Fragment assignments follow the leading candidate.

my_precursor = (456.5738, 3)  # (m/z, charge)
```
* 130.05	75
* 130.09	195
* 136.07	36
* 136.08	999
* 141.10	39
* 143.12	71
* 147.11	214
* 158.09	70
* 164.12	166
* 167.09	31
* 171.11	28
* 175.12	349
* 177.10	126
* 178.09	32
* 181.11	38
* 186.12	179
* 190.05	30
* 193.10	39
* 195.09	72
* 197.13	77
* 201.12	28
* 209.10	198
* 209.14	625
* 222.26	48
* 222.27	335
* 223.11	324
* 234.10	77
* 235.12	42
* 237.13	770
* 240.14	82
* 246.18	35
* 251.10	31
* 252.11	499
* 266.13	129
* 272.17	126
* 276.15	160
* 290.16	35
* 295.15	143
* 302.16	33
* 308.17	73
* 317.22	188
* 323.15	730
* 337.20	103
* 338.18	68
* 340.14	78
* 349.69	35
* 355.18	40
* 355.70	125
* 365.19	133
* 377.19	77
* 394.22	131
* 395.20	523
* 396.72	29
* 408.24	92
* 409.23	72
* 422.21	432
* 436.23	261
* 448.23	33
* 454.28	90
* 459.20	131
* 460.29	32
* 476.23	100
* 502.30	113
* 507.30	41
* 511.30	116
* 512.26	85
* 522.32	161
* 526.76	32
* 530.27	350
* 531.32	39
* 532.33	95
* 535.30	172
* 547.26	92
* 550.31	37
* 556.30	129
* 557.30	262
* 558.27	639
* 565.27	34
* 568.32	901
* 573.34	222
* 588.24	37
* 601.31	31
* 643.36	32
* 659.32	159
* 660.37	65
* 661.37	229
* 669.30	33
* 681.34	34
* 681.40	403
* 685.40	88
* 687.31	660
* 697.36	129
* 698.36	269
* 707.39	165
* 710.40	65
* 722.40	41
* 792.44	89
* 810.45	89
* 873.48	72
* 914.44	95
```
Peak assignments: y1 +K (147.11) | y2 +V (246.18) | y3 +A (317.22) | y4 +H (454.28) | y5 +G (511.30) | y6 +G (568.32) | y7 +L (681.40) | y8 +E (810.45) | b2 +HV (237.13) | b3 +T (338.18) | b4 +G (395.20) | b5 +Y (558.27) | b6 +E (687.31) | b9 +LGG (914.44) | y1-NH3 (130.09) | y8-H2O (792.44) | y8-H2O(2+) (396.72) | b4-H2O (377.19) | b6-H2O (669.30) | a2 (209.14) | a5 (530.27) | a6 (659.32) | LG-CO internal (143.12) | GH-CO internal (167.09) | LG internal (171.11) | HA-CO internal (181.11) | GH internal (195.09) | VT internal (201.12) | HA internal (209.10) | GGH internal (252.11) | GHA internal (266.13) | HAV internal (308.17) | GGHA internal (323.15) | LGGH internal (365.19) | imm. Y (136.08)
Peptide candidates:
1. HVTGYELGGHAVK (99%)
Mass error: +0.2 ppm
Matched intensity: 57%
Cleavages seen: 11 of 12
From protein: Cathepsin B (KK1_010972, A0A151TXA7)
Residues: 275-287
Protein's organism: Cajanus cajan
Precursor neutral mass: 1366.700 Da
Order not fixed by the main ion series: H1-V2

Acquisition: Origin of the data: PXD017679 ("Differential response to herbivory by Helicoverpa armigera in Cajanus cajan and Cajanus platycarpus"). The origin of the sample is Cajanus cajan. Sample conditions: material: leaf. enzyme=trypsin. Acquired on Q Exactive HF.